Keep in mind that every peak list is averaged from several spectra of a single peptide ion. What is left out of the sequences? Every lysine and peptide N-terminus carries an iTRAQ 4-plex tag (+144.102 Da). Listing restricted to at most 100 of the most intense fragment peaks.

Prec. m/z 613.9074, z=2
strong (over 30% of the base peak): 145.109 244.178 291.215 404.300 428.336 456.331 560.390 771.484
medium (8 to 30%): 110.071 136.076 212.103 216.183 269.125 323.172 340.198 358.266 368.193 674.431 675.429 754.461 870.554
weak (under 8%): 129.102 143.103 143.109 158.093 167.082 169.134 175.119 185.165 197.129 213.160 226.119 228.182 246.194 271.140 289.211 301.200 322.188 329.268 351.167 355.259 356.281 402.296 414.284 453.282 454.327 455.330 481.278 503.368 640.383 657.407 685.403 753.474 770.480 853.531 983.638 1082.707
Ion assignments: 145.109 -> tag ion | 169.134 -> internal VP-CO | 185.165 -> internal LV-CO | 197.129 -> internal VP | 212.103 -> internal PN | 213.160 -> internal LV | 216.183 -> a1+ | 244.178 -> b1+ | 269.125 -> internal PNG | 271.140 -> internal NGV | 291.215 -> y1+ | 329.268 -> a2+ | 368.193 -> internal VPNG | 404.300 -> y2+ | 428.336 -> a3+ | 456.331 -> b3+ | 481.278 -> internal PNGVI | 503.368 -> y3+ | 560.390 -> y4+ | 657.407 -> y5-NH3+ | 674.431 -> y5+ | 754.461 -> y6-NH3+ | 771.484 -> y6+ | 853.531 -> y7-NH3+ | 870.554 -> y7+ | 983.638 -> y8+
Likeliest peptide: VLVPNGVIK
Certainty: 0.99
Modifications: only the fixed ones
Calculated mass: 1225.8002 Da
Cleavages seen: 8 of 8
Order not shown by the fragments: none

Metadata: The origin of the sample is Plasmodium falciparum. Fragmentation = HCD.